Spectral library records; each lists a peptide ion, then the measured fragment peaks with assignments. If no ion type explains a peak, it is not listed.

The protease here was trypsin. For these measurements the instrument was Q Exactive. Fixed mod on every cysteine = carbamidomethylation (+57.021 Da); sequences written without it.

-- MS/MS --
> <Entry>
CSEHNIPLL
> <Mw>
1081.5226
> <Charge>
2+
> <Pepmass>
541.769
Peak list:
[84.045, 0.06] [imm E-H2O] [86.097, 1.00] [imm L/I] [102.055, 0.06] [imm E] [110.072, 0.26] [imm H] [132.102, 0.05] [y1+] [342.239, 0.04] [y3+] [365.194, 0.05] [internal HNI] [514.173, 0.05] [b4+]
[628.214, 0.39] [b5+] [713.301, 0.27] [a6+] [724.276, 0.06] [b6-NH3+] [741.299, 0.40] [b6+]
Conf.: 95%

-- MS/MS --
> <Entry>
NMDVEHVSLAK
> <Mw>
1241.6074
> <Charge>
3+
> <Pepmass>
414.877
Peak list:
[86.097, 1.00] [imm L/I] [88.040, 0.15] [imm D] [102.055, 0.06] [imm E] [104.053, 0.10] [imm M] [110.072, 0.28] [imm H] [129.103, 0.38] [y1-H2O+] [130.087, 0.28] [y1-NH3+] [147.113, 0.35] [y1+]
[200.140, 0.19] [y2-H2O+] [201.123, 0.09] [y2-NH3+] [218.096, 0.08] [a2+] [218.150, 0.16] [y2+] [366.178, 0.07] [internal VEH] [418.266, 0.31] [y4+] [481.203, 0.08] [internal DVEH] [517.335, 0.19] [y5+]
[654.394, 0.34] [y6+] [765.426, 0.14] [y7-H2O+] [783.439, 0.19] [y7+] [882.509, 0.12] [y8+] [997.532, 0.10] [y9+]
Conf.: 99%